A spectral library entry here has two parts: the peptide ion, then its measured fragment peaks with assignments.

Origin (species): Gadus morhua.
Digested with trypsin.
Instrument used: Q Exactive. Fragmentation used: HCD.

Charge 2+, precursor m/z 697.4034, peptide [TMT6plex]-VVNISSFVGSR
	m/z 110.072, intensità 16
	m/z 120.081, intensità 37 (immonium F)
	m/z 125.221, intensità 10
	m/z 125.230, intensità 7
	m/z 125.241, intensità 20
	m/z 125.279, intensità 20
	m/z 125.297, intensità 8
	m/z 158.092, intensità 13 (y1-17)
	m/z 175.119, intensità 25 (y1)
	m/z 230.170, intensità 100 (cleaved tag)
	m/z 245.124, intensità 6 (y2-17)
	m/z 248.181, intensità 57
	m/z 301.244, intensità 34 (a1)
	m/z 302.146, intensità 11 (y3-17)
	m/z 319.172, intensità 6 (y3)
	m/z 329.239, intensità 51 (b1)
	m/z 376.276, intensità 11
	m/z 428.307, intensità 17 (b2)
	m/z 473.329, intensità 8
	m/z 490.320, intensità 7
	m/z 542.350, intensità 33 (b3)
	m/z 652.341, intensità 7 (y6)
	m/z 655.434, intensità 13 (b4)
	m/z 688.399, intensità 9 (p-18^2)
	m/z 739.374, intensità 16 (y7)
	m/z 742.465, intensità 10 (b5)
	m/z 811.488, intensità 14 (b6-18)
	m/z 829.498, intensità 19 (b6)
	m/z 852.456, intensità 14 (y8)
	m/z 958.557, intensità 10 (b7-18)
	m/z 966.501, intensità 26 (y9)
	m/z 976.568, intensità 13 (b7)
	m/z 1065.569, intensità 46 (y10)
	m/z 1075.636, intensità 6 (b8)
	m/z 1164.636, intensità 14
	m/z 1221.668, intensità 6
	m/z 1235.673, intensità 28
	m/z 1236.674, intensità 49
	m/z 1238.681, intensità 34
	m/z 1239.683, intensità 55
Est. probability: 99%

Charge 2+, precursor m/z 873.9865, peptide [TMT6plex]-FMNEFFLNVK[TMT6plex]
	m/z 110.072, intensità 12
	m/z 120.081, intensità 22 (immonium F)
	m/z 125.234, intensità 8
	m/z 125.273, intensità 12
	m/z 125.292, intensità 7
	m/z 136.076, intensità 14
	m/z 175.119, intensità 7
	m/z 188.160, intensità 8
	m/z 230.170, intensità 100 (cleaved tag)
	m/z 248.181, intensità 39
	m/z 331.218, intensità 7
	m/z 343.254, intensità 8
	m/z 349.243, intensità 12 (a1)
	m/z 376.276, intensità 46 (y1)
	m/z 377.238, intensità 25 (b1)
	m/z 430.286, intensità 8
	m/z 475.344, intensità 14 (y2)
	m/z 501.020, intensità 7
	m/z 508.279, intensità 10 (b2)
	m/z 577.355, intensità 7
	m/z 589.387, intensità 19 (y3)
	m/z 622.323, intensità 10 (b3)
	m/z 668.362, intensità 10
	m/z 702.471, intensità 12 (y4)
	m/z 703.435, intensità 17
	m/z 723.370, intensità 11 (a4)
	m/z 724.424, intensità 8
	m/z 751.365, intensità 25 (b4)
	m/z 810.472, intensità 13
	m/z 842.488, intensità 7
	m/z 849.540, intensità 8 (y5)
	m/z 898.433, intensità 21 (b5)
	m/z 981.540, intensità 7
	m/z 986.494, intensità 12
	m/z 996.607, intensità 7 (y6)
	m/z 1045.502, intensità 19 (b6)
	m/z 1158.586, intensità 10 (b7)
	m/z 1272.628, intensità 10 (b8)
	m/z 1589.841, intensità 9
	m/z 1591.846, intensità 10
Est. probability: 99%

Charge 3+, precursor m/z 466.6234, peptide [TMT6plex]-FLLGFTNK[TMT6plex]
	m/z 120.081, intensità 73 (immonium F)
	m/z 125.225, intensità 2
	m/z 125.246, intensità 2
	m/z 125.282, intensità 3
	m/z 125.302, intensità 2
	m/z 157.125, intensità 3
	m/z 176.107, intensità 2
	m/z 177.102, intensità 5
	m/z 186.091, intensità 2
	m/z 193.142, intensità 2
	m/z 198.181, intensità 2
	m/z 216.144, intensità 3
	m/z 221.128, intensità 2 (internal FT-28)
	m/z 230.170, intensità 42 (cleaved tag)
	m/z 248.181, intensità 2
	m/z 249.123, intensità 2 (internal FT)
	m/z 313.244, intensità 3
	m/z 330.270, intensità 2
	m/z 349.243, intensità 9 (a1)
	m/z 376.275, intensità 29 (y1)
	m/z 377.238, intensità 41 (b1)
	m/z 386.260, intensità 3
	m/z 462.327, intensità 10 (a2)
	m/z 473.292, intensità 12 (y2-17)
	m/z 489.318, intensità 2
	m/z 490.321, intensità 100 (b2)
	m/z 573.356, intensità 2 (y3-18)
	m/z 574.339, intensità 3 (y3-17)
	m/z 575.412, intensità 5 (a3)
	m/z 584.324, intensità 2
	m/z 591.366, intensità 25 (y3)
	m/z 601.351, intensità 3
	m/z 603.407, intensità 28 (b3)
	m/z 632.433, intensità 2 (a4)
	m/z 659.423, intensità 2
	m/z 660.428, intensità 63 (b4)
	m/z 777.445, intensità 3 (y5-18)
	m/z 779.501, intensità 9 (a5)
	m/z 795.458, intensità 2 (y5)
	m/z 807.497, intensità 6 (b5)
Est. probability: 99%

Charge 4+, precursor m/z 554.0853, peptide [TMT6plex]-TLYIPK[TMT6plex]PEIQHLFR
	m/z 110.072, intensità 17 (immonium H)
	m/z 125.223, intensità 7
	m/z 125.233, intensità 6
	m/z 125.241, intensità 8
	m/z 125.280, intensità 7
	m/z 125.300, intensità 7
	m/z 136.076, intensità 32 (immonium Y)
	m/z 175.119, intensità 12 (y1)
	m/z 199.108, intensità 6 (internal PE-28)
	m/z 227.102, intensità 16 (internal PE)
	m/z 230.170, intensità 34 (cleaved tag)
	m/z 251.150, intensità 6 (internal HL)
	m/z 286.669, intensità 8 (y4^2)
	m/z 322.187, intensità 11 (y2)
	m/z 331.217, intensità 16 (b1)
	m/z 386.260, intensità 55
	m/z 416.306, intensità 7 (a2)
	m/z 435.271, intensità 19 (y3)
	m/z 444.301, intensità 67 (b2)
	m/z 455.317, intensità 26 (internal PK[TMT6plex])
	m/z 501.050, intensità 7
	m/z 520.287, intensità 6 (y8^2)
	m/z 572.330, intensità 35 (y4)
	m/z 573.886, intensità 9
	m/z 579.370, intensità 17 (a3)
	m/z 587.883, intensità 36 (b6^2)
	m/z 607.365, intensità 100 (b3)
	m/z 653.418, intensità 6
	m/z 681.413, intensità 14 (internal PK[TMT6plex]PE)
	m/z 683.361, intensità 7 (y5-17)
	m/z 686.933, intensità 6
	m/z 698.916, intensità 7 (y9^2)
	m/z 700.388, intensità 18 (y5)
	m/z 700.930, intensità 21 (b8^2)
	m/z 720.449, intensità 25 (b4)
	m/z 747.442, intensità 40 (y10^2)
	m/z 813.473, intensità 12 (y6)
	m/z 942.516, intensità 7 (y7)
	m/z 1039.567, intensità 31 (y8)
	m/z 2004.200, intensità 6
Est. probability: 99%